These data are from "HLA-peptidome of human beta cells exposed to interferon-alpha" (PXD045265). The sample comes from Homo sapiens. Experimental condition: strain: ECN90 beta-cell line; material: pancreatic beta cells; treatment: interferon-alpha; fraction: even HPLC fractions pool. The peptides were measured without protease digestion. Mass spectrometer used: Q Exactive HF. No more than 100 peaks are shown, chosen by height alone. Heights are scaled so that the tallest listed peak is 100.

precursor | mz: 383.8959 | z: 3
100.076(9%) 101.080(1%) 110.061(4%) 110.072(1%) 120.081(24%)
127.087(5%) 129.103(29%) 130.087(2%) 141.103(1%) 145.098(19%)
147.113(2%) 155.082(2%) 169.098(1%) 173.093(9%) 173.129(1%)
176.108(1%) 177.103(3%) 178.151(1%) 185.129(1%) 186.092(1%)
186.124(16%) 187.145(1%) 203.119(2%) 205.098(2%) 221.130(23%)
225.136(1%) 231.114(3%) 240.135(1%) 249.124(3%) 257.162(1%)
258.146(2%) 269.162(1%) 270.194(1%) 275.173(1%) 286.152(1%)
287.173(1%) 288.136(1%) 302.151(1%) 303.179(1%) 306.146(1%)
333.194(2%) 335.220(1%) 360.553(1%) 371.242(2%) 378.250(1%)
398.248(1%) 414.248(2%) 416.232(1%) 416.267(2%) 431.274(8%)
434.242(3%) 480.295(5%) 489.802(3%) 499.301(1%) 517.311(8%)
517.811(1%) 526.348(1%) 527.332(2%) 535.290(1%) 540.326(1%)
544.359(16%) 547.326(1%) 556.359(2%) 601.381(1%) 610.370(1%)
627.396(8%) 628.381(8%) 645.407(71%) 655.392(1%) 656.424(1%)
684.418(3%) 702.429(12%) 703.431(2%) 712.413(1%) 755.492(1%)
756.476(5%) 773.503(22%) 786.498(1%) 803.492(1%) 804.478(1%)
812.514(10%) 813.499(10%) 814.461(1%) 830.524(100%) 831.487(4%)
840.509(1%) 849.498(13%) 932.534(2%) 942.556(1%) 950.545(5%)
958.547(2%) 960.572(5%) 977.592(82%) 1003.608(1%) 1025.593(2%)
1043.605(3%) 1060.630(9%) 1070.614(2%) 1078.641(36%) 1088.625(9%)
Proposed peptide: ATFGKTIRQK (99%)
PTMs: none
Calculated mass: 1148.6666 Da
Precursor mass error: -0.6 ppm
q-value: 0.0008
Protein: DNA-binding protein RFX6 (RFX6, Q8HWS3)
Protein positions: 164-173
Neutral mass: 1148.666 Da
Order not shown by the fragments: none
Ion assignments:
147.113,y1
275.173,y2
431.274,y3
544.359,y4
645.407,y5
773.503,y6
830.524,y7
977.592,y8
1078.641,y9
173.093,b2
129.103,y1-18
130.087,y1-17
257.162,y2-18
258.146,y2-17
414.248,y3-17
526.348,y4-18
527.332,y4-17
627.396,y5-18
628.381,y5-17
755.492,y6-18
756.476,y6-17
378.250,y6-18^2
812.514,y7-18
813.499,y7-17
960.572,y8-17
480.295,y8-18^2
1060.630,y9-18
155.082,b2-18
302.151,b3-18
145.098,a2
177.103,int FG-28
186.124,int GK
205.098,int FG
221.130,int TF-28
231.114,int TF-18
249.124,int TF
269.162,int GKT-18
270.194,int IR
287.173,int GKT
288.136,int TFG-18
306.146,int TFG
333.194,int FGK
371.242,int TIR
434.242,int TFGK
499.301,int TIRQ
120.081,Imm-F